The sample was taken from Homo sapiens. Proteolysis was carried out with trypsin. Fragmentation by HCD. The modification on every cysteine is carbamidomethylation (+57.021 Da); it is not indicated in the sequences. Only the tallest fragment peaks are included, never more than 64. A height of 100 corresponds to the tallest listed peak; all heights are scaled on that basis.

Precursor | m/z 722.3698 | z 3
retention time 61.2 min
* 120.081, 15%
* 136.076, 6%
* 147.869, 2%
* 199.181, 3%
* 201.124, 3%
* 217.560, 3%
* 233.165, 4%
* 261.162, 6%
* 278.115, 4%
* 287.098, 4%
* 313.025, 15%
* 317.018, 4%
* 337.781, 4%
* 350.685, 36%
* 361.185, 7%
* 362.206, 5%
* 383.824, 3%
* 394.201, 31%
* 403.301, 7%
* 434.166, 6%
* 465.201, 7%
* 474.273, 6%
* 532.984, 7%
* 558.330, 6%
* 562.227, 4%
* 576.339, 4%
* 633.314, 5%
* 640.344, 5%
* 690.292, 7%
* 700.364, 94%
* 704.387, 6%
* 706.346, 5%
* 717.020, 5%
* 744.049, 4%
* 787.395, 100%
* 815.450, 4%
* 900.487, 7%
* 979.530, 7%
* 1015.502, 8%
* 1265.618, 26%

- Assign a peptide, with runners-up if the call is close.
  {"FLTTLQQFGNDISPEIGER": "99%"}

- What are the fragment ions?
  immonium F 120.08; int IS 201.12; a2 233.17; b2 261.16; int GND 287.10; y6++ 350.69; y3 361.19; b3 362.21; y7++ 394.20; int FGND 434.17; y4 474.27; b5-H2O 558.33; b5 576.34; y6 700.36; b6 704.39; y7 787.40; y8 900.49; b8 979.53; y9 1015.50; b11 1265.62

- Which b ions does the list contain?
  b2, b3, b5, b6, b8 and b11.

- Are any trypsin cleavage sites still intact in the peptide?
  Missed cleavages: none.

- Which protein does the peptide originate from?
  Protein CBFA2T1 (RUNX1T1, Q06455), residues 129 to 147.